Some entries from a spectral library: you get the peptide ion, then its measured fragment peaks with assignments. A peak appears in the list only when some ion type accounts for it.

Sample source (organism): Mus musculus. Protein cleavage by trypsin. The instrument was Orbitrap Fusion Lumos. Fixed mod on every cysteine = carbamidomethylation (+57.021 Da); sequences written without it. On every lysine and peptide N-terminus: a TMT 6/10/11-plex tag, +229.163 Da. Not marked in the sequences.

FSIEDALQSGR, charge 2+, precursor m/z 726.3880
101.0706	9	imm Q
112.0866	7	imm R-NH3
120.0805	13	imm F
158.0922	10	y1-NH3
175.1183	27	y1
230.1695	88	cleaved tag
232.1392	9	y2
302.1455	11	y3-NH3
349.2426	15	a1
377.2379	24	b1
447.2300	10	y4
464.2695	21	b2
577.3535	18	b3
631.3512	100	y6
706.3975	11	b4
717.3806	8	precursor-H2O^2
746.3778	26	y7
821.4231	83	b5
875.4182	11	y8
892.4596	54	b6
988.5049	9	y9
1005.5411	17	b7
1075.5382	34	y10
Certainty: 0.99

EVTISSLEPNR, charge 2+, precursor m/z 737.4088
112.0868	7	imm R-NH3
175.1185	32	y1
212.1024	8	PN internal
230.1698	100	cleaved tag
243.1327	7	LE internal
272.1345	8	y2-NH3
331.2177	30	a1
359.2124	49	b1
369.1876	29	y3-NH3
386.2141	64	y3
430.2845	11	a2
458.2810	27	b2
541.3192	8	b3-H2O
559.3288	24	b3
644.4216	8	a4
672.4131	20	b4
715.3707	8	y6
728.4028	14	precursor-H2O^2
759.4452	24	b5
802.4073	20	y7
818.4850	8	a6
828.4684	23	b6-H2O
846.4771	27	b6
915.4926	13	y8
941.5481	12	b7-H2O
1016.5369	27	y9
1088.6058	31	b8
1115.6064	27	y10
Certainty: 0.99

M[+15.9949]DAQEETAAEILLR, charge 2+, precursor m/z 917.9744
175.1183	72	y1
230.1694	100	cleaved tag
271.1758	19	y2-NH3
288.2032	13	y2
373.1706	10	ETAA internal
401.2869	18	y3
428.2331	78	b2-CH4SO
492.2314	11	b2
514.3704	37	y4
627.3286	17	b4-CH4SO
756.3712	37	b5-CH4SO
785.4856	23	y7
885.4151	26	b6-CH4SO
886.5354	39	y8
986.4615	22	b7-CH4SO
997.5648	11	y9-H2O
1015.5760	35	y9
1057.4960	25	b8-CH4SO
1128.5370	23	b9-CH4SO
1144.6198	31	y10
1257.5796	57	b10-CH4SO
1272.6823	19	y11
1343.7145	93	y12
1370.6620	28	b11-CH4SO
1441.7200	18	y13-NH3
1458.7426	45	y13
Certainty: 0.99

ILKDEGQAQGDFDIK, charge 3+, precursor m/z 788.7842
120.0803	4	imm F
200.1028	4	QA internal
230.1697	100	cleaved tag
315.2587	13	a1
343.2536	23	b1
376.2752	40	y1
456.3375	12	b2
489.3591	55	y2
586.3770	7	y3-H2O
604.3860	12	y3
751.4540	20	y4
923.5011	25	y6
928.6224	48	b4
938.4961	8	b13^2
1034.5312	5	y7-NH3
1057.6639	12	b5
1114.6853	14	b6
1122.5973	8	y8
1214.7502	34	a7
1242.7446	34	b7
1313.7815	11	b8
1613.8883	12	b11
Certainty: 0.99